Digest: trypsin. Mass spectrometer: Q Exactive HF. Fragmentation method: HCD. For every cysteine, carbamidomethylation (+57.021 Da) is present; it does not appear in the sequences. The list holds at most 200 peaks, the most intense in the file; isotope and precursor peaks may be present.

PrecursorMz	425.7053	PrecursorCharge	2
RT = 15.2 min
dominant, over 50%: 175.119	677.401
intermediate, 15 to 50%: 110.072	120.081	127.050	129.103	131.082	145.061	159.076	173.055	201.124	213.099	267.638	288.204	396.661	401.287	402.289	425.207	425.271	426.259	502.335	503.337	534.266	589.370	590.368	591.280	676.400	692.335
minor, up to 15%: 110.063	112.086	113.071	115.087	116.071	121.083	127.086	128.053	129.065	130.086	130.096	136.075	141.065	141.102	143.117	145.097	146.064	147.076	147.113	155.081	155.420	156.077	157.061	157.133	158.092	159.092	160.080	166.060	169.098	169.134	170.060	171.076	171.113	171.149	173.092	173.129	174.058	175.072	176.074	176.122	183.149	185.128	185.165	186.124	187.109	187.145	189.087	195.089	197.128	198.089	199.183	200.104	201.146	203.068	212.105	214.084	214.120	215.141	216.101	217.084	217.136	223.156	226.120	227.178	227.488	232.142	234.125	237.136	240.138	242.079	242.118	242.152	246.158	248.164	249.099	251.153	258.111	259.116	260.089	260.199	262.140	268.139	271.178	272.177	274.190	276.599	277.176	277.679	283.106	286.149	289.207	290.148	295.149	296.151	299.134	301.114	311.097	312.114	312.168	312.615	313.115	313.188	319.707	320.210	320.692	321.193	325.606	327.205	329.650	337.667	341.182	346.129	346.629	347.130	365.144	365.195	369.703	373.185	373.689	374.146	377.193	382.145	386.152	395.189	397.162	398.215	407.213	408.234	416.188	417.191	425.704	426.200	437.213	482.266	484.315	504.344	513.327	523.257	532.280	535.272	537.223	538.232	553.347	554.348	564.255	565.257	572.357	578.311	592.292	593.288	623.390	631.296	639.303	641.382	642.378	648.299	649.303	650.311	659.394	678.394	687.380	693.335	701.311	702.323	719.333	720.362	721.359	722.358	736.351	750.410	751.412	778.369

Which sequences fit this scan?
{"SATGPFDR": 0.99}

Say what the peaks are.
y1 = 175.119 | y6 = 692.335 | y5 = 591.280 | y4 = 534.266 | y4^2 = 267.638 | a2 = 131.082 | b2 = 159.076 | immonium F = 120.081 | y6 isotope = 693.335 | y3 = 437.213 | y1 isotope = 176.122 | y1-NH3 = 158.092 | y4 isotope = 535.272 | p^2 = 425.704 | immonium R-NH3 = 112.086 | y4^2 isotope = 268.139 | y6-H2O^2 = 337.667 | y2 = 290.148 | y7-H2O^2 = 373.185 | b2-H2O = 141.065 | b4-H2O = 299.134 | immonium F isotope = 121.083 | y7-H2O^2 isotope = 373.689 | b2 isotope = 160.080
Probably mixed in: GDSSTLLR, 2+, precursor 424.73. Ions: b2 = 173.055 | b3 = 260.089 | y2 = 288.204 | y3 = 401.287 | y4 = 502.335 | y5 = 589.370 | y6 = 676.400